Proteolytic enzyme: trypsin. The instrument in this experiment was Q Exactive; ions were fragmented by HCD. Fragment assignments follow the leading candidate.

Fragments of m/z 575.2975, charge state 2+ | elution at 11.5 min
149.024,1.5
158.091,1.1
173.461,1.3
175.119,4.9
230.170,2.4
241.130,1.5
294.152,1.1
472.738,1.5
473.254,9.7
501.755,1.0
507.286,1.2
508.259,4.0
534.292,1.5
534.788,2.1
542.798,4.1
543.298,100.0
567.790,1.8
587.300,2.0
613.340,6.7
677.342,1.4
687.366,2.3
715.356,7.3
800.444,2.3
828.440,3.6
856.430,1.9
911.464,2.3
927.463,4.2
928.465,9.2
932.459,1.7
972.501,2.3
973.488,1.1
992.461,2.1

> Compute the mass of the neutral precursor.
By the relation M = (m/z − 1.00728) × 2, M is 1148.580 Da.

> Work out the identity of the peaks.
  158.091 y1-NH3
  175.119 y1
  230.170 cleaved tag
  473.254 b3
  543.298 precursor-CH4SO++
  587.300 b4
  613.340 y5-CH4SO
  677.342 y5
  687.366 a5
  715.356 b5
  800.444 a6
  828.440 b6

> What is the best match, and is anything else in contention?
[+229.1629]-GADNQLM[+15.9949]R, confident

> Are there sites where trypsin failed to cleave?
Zero.

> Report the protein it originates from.
Eukaryotic translation initiation factor 4G (EIF4G, Q76E23), residues 217 to 224; number of other genes with the same peptide: 3.

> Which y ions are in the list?
y1 and y5.